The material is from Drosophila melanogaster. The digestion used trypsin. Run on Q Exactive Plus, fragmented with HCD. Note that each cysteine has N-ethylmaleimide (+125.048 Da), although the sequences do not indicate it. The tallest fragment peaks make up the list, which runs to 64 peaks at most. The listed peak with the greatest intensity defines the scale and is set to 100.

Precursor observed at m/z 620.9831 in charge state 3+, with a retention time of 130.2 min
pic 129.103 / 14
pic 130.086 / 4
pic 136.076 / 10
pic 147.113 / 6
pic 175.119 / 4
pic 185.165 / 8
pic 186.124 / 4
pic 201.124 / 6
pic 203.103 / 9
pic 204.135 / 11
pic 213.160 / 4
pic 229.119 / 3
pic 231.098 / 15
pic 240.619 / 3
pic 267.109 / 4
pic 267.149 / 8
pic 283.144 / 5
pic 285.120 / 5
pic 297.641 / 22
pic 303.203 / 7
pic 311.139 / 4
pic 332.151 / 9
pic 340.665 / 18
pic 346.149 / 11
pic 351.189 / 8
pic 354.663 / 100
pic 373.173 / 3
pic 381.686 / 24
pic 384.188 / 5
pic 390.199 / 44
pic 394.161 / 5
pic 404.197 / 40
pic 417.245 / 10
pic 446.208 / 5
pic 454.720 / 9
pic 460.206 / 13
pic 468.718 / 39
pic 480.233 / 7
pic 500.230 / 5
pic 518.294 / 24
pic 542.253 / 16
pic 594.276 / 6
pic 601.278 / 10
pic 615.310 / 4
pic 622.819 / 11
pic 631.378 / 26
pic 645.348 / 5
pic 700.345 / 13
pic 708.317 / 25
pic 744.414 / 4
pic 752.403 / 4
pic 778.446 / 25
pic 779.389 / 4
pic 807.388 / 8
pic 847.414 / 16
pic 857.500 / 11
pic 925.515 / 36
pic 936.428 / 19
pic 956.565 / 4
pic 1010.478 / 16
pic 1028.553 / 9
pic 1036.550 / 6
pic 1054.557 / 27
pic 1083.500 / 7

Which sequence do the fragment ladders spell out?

Precursor m/z = 620.9831, charge = 3+, neutral mass = 1859.927 Da.

In the y series, reading runs from the C-terminus and begins at water plus a proton (19.018):
y1 147.113: +128.095 = K
y2 204.135: +57.022 = G
y3 303.203: +99.068 = V
y4 417.245: +114.042 = N
y5 518.294: +101.049 = T
y6 631.378: +113.084 = L/I
y7 778.446: +147.068 = F
y8 925.515: +147.069 = F
y9 1054.557: +129.042 = E
From the end of the y ladder to the whole peptide (MH+): 806.38 = an open gap

b-ion ladder, read starting at the N-terminus, from a single proton (1.007):
b(n) 351.189: +350.182 = an open gap
b(n) 480.233: +129.044 = E
b(n) 594.276: +114.043 = N
b(n) 708.317: +114.041 = N
b(n) 807.388: +99.071 = V
b(n) 936.428: +129.040 = E
b(n) 1083.500: +147.072 = F

Putting the steps together: {350.182}ENNVEFFLTNVGK. This is not a full sequence. I and L are not distinguished.

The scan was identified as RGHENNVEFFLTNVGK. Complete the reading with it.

- RGH: calculated 350.181, observed 350.182
Total: 1859.928 Da calculated, 1859.927 Da from the precursor.

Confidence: confident
Interpreted peaks:
  129.10 y1-H2O
  130.09 y1-NH3
  147.11 y1
  186.12 y2-H2O
  201.12 int VE-CO
  204.14 y2
  229.12 int VE
  240.62 b4^2
  267.11 int HE
  297.64 b5^2
  303.20 y3
  346.15 b6-NH3^2
  351.19 b3
  354.66 b6^2
  404.20 b7^2
  417.25 y4
  460.21 b8-NH3^2
  468.72 b8^2
  480.23 b4
  518.29 y5
  542.25 b9^2
  594.28 b5
  615.31 precursor-NH3^3
  631.38 y6
  708.32 b6
  778.45 y7
  779.39 a7
  807.39 b7
  925.52 y8
  936.43 b8
  1036.55 y9-H2O
  1054.56 y9
  1083.50 b9